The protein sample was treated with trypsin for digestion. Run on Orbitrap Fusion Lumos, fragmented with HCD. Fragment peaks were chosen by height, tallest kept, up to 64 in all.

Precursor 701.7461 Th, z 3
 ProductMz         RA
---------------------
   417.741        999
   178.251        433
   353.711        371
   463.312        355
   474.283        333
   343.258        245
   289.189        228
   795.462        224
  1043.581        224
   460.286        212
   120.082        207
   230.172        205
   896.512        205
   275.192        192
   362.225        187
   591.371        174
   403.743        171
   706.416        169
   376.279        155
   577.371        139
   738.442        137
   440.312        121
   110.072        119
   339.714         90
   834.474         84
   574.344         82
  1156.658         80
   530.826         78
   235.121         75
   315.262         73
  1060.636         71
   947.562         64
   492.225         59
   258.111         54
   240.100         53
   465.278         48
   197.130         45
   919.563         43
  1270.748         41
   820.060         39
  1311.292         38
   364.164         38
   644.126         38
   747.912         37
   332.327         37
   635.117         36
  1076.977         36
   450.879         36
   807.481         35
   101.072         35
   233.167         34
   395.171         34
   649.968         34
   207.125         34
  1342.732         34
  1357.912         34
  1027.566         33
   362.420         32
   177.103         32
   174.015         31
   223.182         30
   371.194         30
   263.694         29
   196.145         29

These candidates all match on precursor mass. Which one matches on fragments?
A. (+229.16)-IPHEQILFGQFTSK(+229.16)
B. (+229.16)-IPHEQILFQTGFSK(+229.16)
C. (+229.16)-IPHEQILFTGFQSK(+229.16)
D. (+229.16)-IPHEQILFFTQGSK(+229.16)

Answer: C ((+229.16)-IPHEQILFTGFQSK(+229.16)). Ion matches (b and y): 17 for A, 17 for B, 20 for C and 17 for D.

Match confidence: 99%
Fragment matches:
  376.279 y1
  463.312 y2
  591.371 y3
  738.442 y4
  795.462 y5
  896.512 y6
  1043.581 y7
  1156.658 y8
  343.258 b1
  440.312 b2
  577.371 b3
  289.189 b3++
  706.416 b4
  353.711 b4++
  834.474 b5
  417.741 b5++
  947.562 b6
  474.283 b6++
  1060.636 b7
  530.826 b7++
  574.344 y3-NH3
  465.278 b6-H2O++
  315.262 a1
  919.563 a6
  207.125 PH-CO internal
  235.121 PH internal
  240.100 EQ-H2O internal
  258.111 EQ internal
  364.164 PHE internal
  371.194 EQI internal
  395.171 HEQ internal
  492.225 PHEQ internal
  101.072 immonium Q
  110.072 immonium H
  120.082 immonium F
  230.172 intact tag